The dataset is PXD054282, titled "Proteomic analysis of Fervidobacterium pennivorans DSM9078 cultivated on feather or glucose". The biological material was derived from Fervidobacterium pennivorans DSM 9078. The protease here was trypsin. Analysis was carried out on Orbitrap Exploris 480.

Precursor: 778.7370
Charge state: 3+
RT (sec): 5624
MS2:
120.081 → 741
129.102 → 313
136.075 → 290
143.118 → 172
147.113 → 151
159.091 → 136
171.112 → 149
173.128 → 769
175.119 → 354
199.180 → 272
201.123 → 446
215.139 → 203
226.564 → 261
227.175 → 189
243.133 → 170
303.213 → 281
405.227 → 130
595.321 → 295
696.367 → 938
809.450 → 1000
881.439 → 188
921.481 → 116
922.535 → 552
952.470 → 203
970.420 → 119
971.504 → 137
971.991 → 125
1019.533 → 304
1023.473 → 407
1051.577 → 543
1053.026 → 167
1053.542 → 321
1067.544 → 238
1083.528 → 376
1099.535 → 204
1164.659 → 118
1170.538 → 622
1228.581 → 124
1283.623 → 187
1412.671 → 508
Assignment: SLIENHVDDFLEILTYEKR [firm, 99%]
Formula: C105H164N26O34
Calculated monoisotopic mass: 2333.1903 Da
Precursor error: -0.5 ppm
Matched intensity: 72%
Bond coverage: 10 of 18
Protein match: Diguanylate cyclase (GGDEF) domain-containing protein (Ferpe_1152, H9UCK9)
Location: 3-21
Species: Fervidobacterium pennivorans
Measured neutral mass: 2333.189 Da
Stretches of unproven order: S1-L2, I3-D9, Y16-E17
Annotated peaks:
175.12	y1
303.21	y2
595.32	y4
696.37	y5
809.45	y6
405.23	y6^2+
922.54	y7
1051.58	y8
1164.66	y9
1067.54	y17^2+
201.12	b2
1023.47	b9
1170.54	b10
1283.62	b11
1412.67	b12
173.13	a2
199.18	internal-LI-CO
215.14	internal-LT
227.18	internal-LI
243.13	internal-IE
120.08	immonium F
136.08	immonium Y